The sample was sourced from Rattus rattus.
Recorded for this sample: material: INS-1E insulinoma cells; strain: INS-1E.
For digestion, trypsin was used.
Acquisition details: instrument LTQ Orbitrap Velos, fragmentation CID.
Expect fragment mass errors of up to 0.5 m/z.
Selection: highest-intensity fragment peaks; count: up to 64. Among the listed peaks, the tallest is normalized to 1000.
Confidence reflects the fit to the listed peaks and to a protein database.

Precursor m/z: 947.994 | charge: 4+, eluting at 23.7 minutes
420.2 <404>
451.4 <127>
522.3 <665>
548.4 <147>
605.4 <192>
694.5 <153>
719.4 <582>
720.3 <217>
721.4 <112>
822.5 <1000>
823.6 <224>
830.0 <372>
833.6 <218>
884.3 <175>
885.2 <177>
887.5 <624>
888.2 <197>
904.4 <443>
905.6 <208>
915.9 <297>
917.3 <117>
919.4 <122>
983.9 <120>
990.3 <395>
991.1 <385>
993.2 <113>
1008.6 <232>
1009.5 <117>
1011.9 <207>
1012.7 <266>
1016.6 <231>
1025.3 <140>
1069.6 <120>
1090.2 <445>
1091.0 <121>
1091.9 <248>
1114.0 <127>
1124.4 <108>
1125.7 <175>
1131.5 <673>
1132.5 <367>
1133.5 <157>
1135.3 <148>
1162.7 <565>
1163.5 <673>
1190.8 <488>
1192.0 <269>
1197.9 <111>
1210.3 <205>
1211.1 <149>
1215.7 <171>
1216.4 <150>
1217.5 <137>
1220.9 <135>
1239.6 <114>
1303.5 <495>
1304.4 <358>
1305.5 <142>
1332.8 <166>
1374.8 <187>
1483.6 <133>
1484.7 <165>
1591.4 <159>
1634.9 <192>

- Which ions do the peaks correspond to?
  451.4 [y_1], 522.3 [y_2], 694.5 [y_4], 822.5 [y_6], 1008.6 [y_8], 830.0 [y_16+++], 420.2 [b_1], 605.4 [b_3], 719.4 [b_4], 887.5 [b_6], 1016.6 [b_7], 1011.9 [b_14++], 1484.7 [b_20++], 990.3 [b_20+++], 1090.2 [b_24+++], 720.3 [b_4 isotope], 823.6 [y_6 isotope], 1009.5 [y_8 isotope]

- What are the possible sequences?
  {"[+304.2054]-DANNPAENGDAK[+304.2054]TDQAQK[+304.2054]ADGAGDAK[+304.2054]": "99%"}

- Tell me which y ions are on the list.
  y1, y2, y4, y6, y8 and y16.

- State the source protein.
  Non-histone chromosomal protein HMG-17 (ENSRNOG00000068549, A0A8I6AC51, Rattus norvegicus), residues 65 to 90 (not unique: other genes encoding it, 1).

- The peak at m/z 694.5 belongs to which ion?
  m/z 694.5 represents y_4, namely the last 4 residues (GDAK), charge 1+.

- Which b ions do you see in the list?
  b1, b3, b4, b6, b7, b14, b20 and b24.